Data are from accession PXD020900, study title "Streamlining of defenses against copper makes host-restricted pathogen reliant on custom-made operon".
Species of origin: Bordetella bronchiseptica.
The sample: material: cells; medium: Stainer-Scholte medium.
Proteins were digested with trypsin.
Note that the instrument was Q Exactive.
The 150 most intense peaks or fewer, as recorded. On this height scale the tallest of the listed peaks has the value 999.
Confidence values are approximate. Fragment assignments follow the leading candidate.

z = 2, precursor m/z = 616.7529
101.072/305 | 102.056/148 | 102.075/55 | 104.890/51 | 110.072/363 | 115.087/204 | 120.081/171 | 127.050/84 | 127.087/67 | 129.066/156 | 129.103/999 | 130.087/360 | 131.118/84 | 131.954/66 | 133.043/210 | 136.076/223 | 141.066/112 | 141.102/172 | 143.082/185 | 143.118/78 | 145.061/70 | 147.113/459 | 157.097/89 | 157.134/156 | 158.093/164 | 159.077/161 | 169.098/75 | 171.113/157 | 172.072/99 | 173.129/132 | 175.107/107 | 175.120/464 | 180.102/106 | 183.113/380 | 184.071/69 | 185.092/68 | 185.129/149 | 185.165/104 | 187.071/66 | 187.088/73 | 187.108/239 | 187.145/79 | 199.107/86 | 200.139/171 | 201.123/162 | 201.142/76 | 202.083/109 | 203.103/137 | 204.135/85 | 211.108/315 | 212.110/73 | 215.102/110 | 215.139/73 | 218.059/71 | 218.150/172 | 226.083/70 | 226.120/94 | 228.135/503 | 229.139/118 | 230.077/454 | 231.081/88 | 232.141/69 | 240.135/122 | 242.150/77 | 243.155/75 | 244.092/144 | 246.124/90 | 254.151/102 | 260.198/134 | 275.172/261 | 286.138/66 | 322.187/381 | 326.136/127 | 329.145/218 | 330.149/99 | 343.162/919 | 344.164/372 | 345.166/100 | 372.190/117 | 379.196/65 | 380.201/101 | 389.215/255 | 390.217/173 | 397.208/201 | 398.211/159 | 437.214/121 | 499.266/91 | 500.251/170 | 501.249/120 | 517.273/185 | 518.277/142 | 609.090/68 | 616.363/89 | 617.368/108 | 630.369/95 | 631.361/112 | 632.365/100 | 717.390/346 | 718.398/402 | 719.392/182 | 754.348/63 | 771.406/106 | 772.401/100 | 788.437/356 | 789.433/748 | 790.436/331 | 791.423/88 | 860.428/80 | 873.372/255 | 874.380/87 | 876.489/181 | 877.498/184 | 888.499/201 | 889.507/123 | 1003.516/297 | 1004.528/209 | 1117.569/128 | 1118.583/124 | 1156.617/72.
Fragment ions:
* 175.120 = y1
* 322.187 = y2
* 873.372 = y7
* 136.076 = Y immonium
* 133.043 = C(cam) immonium
* 115.087 = a2
* 143.082 = b2
* 120.081 = F immonium
* 158.093 = y1-NH3
* 102.056 = E immonium
* 437.214 = y3
* 874.380 = y7 isotope
Top candidate: AAGC[+57.0215]GSYEDFR, 90%
Bond coverage: 5 of 10
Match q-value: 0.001
Organism: Bordetella bronchiseptica
Order not shown by the fragments: G3-C4, G5-E8
Probably mixed in: INDVASLQNGAK, 2+, precursor 615.33. Ions: y1 147.113, y2 218.150, b2 228.135, y3 275.172, b3 343.162, y4 389.215, y5 517.273, y7 717.390